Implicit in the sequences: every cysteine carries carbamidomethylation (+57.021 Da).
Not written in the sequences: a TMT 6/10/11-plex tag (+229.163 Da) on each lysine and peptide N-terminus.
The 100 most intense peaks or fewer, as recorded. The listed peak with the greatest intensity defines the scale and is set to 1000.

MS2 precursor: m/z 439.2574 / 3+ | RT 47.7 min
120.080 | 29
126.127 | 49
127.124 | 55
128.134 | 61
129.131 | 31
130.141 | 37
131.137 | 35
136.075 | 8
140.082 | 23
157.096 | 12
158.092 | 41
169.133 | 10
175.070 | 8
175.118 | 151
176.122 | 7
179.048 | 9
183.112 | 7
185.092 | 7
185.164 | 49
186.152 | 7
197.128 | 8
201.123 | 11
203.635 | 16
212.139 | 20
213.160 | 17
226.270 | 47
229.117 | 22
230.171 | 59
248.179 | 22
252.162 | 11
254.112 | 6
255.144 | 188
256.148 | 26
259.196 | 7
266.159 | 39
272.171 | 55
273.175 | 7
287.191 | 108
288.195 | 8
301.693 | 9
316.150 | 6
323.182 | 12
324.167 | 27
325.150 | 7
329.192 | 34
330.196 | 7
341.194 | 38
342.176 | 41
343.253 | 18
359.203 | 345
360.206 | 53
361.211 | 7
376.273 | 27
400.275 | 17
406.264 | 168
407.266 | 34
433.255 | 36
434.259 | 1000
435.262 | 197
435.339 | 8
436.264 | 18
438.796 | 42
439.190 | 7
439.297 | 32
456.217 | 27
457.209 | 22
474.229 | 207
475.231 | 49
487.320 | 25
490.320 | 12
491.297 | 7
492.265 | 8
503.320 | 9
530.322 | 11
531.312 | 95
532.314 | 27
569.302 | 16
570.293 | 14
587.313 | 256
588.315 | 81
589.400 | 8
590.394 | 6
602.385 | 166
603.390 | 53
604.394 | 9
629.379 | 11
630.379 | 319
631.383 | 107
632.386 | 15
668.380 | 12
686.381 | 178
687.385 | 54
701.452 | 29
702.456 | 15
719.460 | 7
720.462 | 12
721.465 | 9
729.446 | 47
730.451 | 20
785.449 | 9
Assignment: GFPVVLDSPR, firm
PTMs: only the fixed ones
Elemental formula: C58[13C]4H99N14[15N]O16
Calculated monoisotopic mass: 1314.7499 Da
Explained intensity: 88%
Order not fixed by the main ion series: none
Annotated peaks: 434.259 b2, 359.203 y3, 630.379 b4, 587.313 y5, 474.229 y4, 435.262 b2 iso1, 255.144 y2-17, 686.381 y6, 406.264 a2, 602.385 a4, 175.118 y1, 287.191 b1, 631.383 b4 iso1, 531.312 b3, 588.315 y5 iso1, 128.134 reporter ion, 230.171 intact tag, 272.171 y2, 127.124 reporter ion, 687.385 y6 iso1, 360.206 y3 iso1, 603.390 a4 iso1, 185.164 internal VL-28, 126.127 reporter ion, 475.231 y4 iso1, 729.446 b5, 158.092 y1-17, 342.176 y3-17, 341.194 y3-18, 130.141 reporter ion, 433.255 p-18^3+, 131.137 reporter ion, 407.266 a2 iso1, 129.131 reporter ion, 120.080 imm. F, 701.452 a5, 532.314 b3 iso1, 456.217 y4-18, 256.148 y2-17 iso1, 229.117 internal LD, 730.451 b5 iso1, 436.264 b2 iso2, 213.160 internal VL, 569.302 y5-18, 632.386 b4 iso2, 702.456 a5 iso1, 157.096 internal SP-28, 201.123 internal LD-28, 169.133 internal PV-28, 785.449 y7, 604.394 a4 iso2, 503.320 a3, 288.195 b1 iso1, 197.128 internal PV, 185.092 internal SP, 176.122 y1 iso1, 361.211 y3 iso2, 273.175 y2 iso1, 259.196 a1, 316.150 internal LDS

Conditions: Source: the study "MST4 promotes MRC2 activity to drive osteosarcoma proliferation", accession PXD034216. Species sampled: Homo sapiens. Sample conditions: strain: SaOS-2; material: osteosarcoma cells; tmt mix: MST4 overexpression and empty vector control, three replicates each. The proteins were cleaved with trypsin. Recorded with HCD fragmentation (instrument: Orbitrap Fusion).